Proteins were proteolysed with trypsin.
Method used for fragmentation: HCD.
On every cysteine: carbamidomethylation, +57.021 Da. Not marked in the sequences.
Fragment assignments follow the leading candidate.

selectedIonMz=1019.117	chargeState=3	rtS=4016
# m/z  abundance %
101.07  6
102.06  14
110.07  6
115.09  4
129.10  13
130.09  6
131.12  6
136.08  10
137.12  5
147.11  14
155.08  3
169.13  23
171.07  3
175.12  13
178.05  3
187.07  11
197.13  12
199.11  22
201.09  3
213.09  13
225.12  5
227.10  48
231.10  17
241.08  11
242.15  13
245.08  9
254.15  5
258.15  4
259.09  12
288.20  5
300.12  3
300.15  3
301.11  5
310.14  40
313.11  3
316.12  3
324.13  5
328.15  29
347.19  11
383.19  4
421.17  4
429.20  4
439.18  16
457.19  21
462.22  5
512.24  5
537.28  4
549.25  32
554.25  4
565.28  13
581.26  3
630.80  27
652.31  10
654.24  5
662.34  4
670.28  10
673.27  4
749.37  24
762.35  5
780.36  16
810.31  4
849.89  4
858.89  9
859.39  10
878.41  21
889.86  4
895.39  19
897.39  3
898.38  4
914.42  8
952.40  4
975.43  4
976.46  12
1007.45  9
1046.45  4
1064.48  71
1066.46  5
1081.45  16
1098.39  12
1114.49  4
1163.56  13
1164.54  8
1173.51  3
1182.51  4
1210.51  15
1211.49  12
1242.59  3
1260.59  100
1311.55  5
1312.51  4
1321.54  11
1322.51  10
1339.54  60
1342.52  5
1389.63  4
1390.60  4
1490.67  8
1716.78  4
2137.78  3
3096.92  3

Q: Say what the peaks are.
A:
147.11  y1 +K
347.19  y3 +AE
462.22  y4 +D
549.25  y5 +S
662.34  y6 +I
749.37  y7 +S
878.41  y8 +E
1007.45  y9 +E
1064.48  y10 +G
1163.56  y11 +V
1260.59  y12 +P
630.80  y12++
1389.63  y13 +E
1490.67  y14 +T
1716.78  y16 +PE
858.89  y16++
242.15  b2 +LQ
565.28  b5 +GEH
652.31  b6 +S
780.36  b7 +Q
895.39  b8 +N[Deamidated]
952.40  b9 +G
1081.45  b10 +E
1210.51  b11 +E
1339.54  b12 +E
670.28  b12++
898.38  b16++
1390.60  b26++
129.10  y1-H2O
130.09  y1-NH3
258.15  y2-H2O
1046.45  y10-H2O
1242.59  y12-H2O
849.89  y16-H2O++
914.42  y17-H2O++
225.12  b2-NH3
762.35  b7-H2O
1321.54  b12-H2O
1322.51  b12-NH3
889.86  b16-NH3++
537.28  a5
1182.51  a11
1311.55  a12
169.13  int PV-CO
187.07  int GE
197.13  int PV
199.11  int EP-CO
201.09  int AE
213.09  int ET-H2O
227.10  int EP
231.10  int ET
241.08  int EE-H2O
254.15  int PVG
259.09  int EE
301.11  int QN[Deamidated]G
310.14  int PET-H2O
316.12  int GEE
324.13  int GEH
328.15  int PET
383.19  int EPVG
457.19  int EPET
512.24  int PVGEE
554.25  int PETEP
101.07  imm(Q)
102.06  imm(E)
110.07  imm(H)
859.39  y16++ isotope

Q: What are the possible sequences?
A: LQGEHSQN[Deamidated]GEEEPETEPVGEESISDAEK
Confidence: 99%

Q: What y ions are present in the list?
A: y1, y3, y4, y5, y6, y7, y8, y9, y10, y11, y12, y13, y14 and y16.

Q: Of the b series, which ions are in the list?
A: b2, b5, b6, b7, b8, b9, b10, b11, b12, b16 and b26.

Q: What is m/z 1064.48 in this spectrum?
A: The m/z 1064.48 peak is y10, meaning the last 10 residues (GEESISDAEK), charge 1+.

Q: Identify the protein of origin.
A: RILP-like protein 1 (RILPL1, Q5EBL4), residues 254 to 281.